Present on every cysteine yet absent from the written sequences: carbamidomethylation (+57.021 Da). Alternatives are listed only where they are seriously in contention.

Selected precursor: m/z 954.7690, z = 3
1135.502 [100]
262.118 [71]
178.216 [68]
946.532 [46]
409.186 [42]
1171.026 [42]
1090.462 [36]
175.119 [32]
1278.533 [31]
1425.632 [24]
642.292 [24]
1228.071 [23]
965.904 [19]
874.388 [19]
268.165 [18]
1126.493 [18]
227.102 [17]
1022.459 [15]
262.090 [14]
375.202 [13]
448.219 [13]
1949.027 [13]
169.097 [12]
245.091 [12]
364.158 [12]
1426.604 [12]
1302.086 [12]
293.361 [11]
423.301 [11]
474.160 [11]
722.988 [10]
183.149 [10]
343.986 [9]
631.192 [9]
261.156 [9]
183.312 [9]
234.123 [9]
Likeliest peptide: FNFLAPELPAVSEFSTSETMGHSADR with a sodium ion in place of a proton (+21.982 Da); the site is not settled [90%]
Organism: Homo sapiens
Ions assigned:
ion	m/z
int. AP	169.10
y(1)	175.12
int. PE	227.10
a(2)	234.12
b(2)-NH3	245.09
b(2)	262.12
int. PAV	268.17
int. NFL	375.20
b(3)	409.19
y(4)	448.22
y(6)	642.29
y(8)	874.39
y(18) 2+	965.90
y(19) 2+	1022.46
y(10)	1090.46
y(21)-H2O 2+	1126.49
y(21) 2+	1135.50
y(22) 2+	1171.03
y(12)	1278.53
y(13)	1425.63

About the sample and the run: Taxonomy: Homo sapiens. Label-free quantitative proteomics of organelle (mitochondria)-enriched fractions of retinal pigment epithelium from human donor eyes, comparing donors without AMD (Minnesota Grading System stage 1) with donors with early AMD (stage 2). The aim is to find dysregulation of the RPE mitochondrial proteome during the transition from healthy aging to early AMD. The digest was prepared with trypsin. Analysis was carried out on Orbitrap Fusion Lumos.